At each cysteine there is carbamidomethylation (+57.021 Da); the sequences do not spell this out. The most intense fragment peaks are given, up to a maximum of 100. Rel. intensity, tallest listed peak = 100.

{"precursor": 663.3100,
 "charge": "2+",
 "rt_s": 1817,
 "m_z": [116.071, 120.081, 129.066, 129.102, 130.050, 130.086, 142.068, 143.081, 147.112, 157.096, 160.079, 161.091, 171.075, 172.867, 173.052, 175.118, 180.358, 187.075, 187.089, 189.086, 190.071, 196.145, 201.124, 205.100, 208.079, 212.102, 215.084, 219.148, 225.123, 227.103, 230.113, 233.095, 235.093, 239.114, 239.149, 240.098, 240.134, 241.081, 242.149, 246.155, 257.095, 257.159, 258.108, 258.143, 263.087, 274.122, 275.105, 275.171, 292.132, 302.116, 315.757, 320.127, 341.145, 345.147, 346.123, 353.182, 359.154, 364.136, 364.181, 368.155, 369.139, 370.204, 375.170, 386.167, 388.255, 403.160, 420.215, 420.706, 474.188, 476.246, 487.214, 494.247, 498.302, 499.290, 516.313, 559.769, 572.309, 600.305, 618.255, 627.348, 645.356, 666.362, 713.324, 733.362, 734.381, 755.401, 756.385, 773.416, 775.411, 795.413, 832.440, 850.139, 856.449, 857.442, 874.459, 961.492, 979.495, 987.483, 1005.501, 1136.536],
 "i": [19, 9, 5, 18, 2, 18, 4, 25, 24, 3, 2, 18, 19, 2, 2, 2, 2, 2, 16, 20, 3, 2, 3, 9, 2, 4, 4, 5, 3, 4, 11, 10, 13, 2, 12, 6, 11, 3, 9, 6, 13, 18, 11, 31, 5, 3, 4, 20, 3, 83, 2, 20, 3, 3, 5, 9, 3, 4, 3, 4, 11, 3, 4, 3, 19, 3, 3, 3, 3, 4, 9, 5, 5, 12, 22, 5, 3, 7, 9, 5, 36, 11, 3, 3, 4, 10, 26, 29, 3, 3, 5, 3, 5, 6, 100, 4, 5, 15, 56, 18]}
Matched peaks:
y1	147.112
y2	275.171
y3	388.255
y4	516.313
y5	645.356
y6	773.416
y7	874.459
y8	1005.501
y9	1136.536
b2	189.086
b3	320.127
y1-H2O	129.102
y1-NH3	130.086
y2-H2O	257.159
y2-NH3	258.143
y4-H2O	498.302
y4-NH3	499.290
y5-H2O	627.348
y6-H2O	755.401
y6-NH3	756.385
y7-H2O	856.449
y7-NH3	857.442
y8-H2O	987.483
y8-H2O(2+)	494.247
y9-H2O(2+)	559.769
b2-H2O	171.075
b3-H2O	302.116
a2	161.091
a3	292.132
internal TM-CO	205.100
internal TQ-H2O	212.102
internal TM-H2O	215.084
internal TQ	230.113
internal TM	233.095
internal MM-CO	235.093
internal QE-H2O	240.098
internal QI	242.149
internal QE	258.108
internal MM	263.087
internal TQE-H2O	341.145
internal TMM-H2O	346.123
internal TQE	359.154
internal TMM	364.136
internal QEQ-H2O	368.155
internal QEQ	386.167
internal TQEQ	487.214
Match: STMMTQEQIQK with an M+1 precursor
Chance of being right: 90%
Chemical formula: C53H93N15O20S2 | Explained intensity: 73% | Bond coverage: 9 of 10 | Protein: Unconventional myosin-VI (MYO6, Q9UM54) | Position in protein: 887-897 | Protein's organism: Homo sapiens | Stretches of unproven order: S1-T2

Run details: Sample organism: Homo sapiens. The proteins underwent trypsin digestion. Fragmentation = HCD.